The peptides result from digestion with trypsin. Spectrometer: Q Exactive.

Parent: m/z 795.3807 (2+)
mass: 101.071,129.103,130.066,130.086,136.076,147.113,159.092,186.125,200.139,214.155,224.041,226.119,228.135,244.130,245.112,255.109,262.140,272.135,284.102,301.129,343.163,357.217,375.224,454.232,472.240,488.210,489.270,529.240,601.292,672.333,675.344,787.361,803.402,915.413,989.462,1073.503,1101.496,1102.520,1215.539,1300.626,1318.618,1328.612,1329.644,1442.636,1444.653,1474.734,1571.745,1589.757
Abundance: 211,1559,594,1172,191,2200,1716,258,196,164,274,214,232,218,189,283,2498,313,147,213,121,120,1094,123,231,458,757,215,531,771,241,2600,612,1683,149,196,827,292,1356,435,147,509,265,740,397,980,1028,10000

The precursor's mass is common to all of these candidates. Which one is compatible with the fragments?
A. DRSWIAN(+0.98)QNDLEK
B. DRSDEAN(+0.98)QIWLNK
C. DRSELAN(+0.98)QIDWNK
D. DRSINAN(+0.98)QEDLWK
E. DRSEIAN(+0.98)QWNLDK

Answer: E
The number of matched b and y ions is 4 for A, 4 for B, 12 for C, 4 for D and 18 for E.

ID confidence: 0.99
Identified fragments:
| m/z | ion |
|---|---|
| 101.071 | imm(Q) |
| 129.103 | y1-H2O |
| 130.086 | y1-NH3 |
| 147.113 | y1 |
| 159.092 | imm(W) |
| 200.139 | internal NL-CO |
| 228.135 | internal NL |
| 244.130 | y2-H2O |
| 245.112 | y2-NH3 |
| 255.109 | b2-NH3 |
| 262.140 | y2 |
| 272.135 | b2 |
| 301.129 | internal WN |
| 343.163 | internal NLD |
| 357.217 | y3-H2O |
| 375.224 | y3 |
| 472.240 | y4-NH3 |
| 488.210 | b4 |
| 489.270 | y4 |
| 529.240 | internal WNLD |
| 601.292 | b5 |
| 672.333 | b6 |
| 675.344 | y5 |
| 787.361 | b7 |
| 803.402 | y6 |
| 915.413 | b8 |
| 989.462 | y8 |
| 1073.503 | a9 |
| 1101.496 | b9 |
| 1215.539 | b10 |
| 1300.626 | y11-H2O |
| 1318.618 | y11 |
| 1328.612 | b11 |
| 1474.734 | y12 |
| 1589.757 | precursor |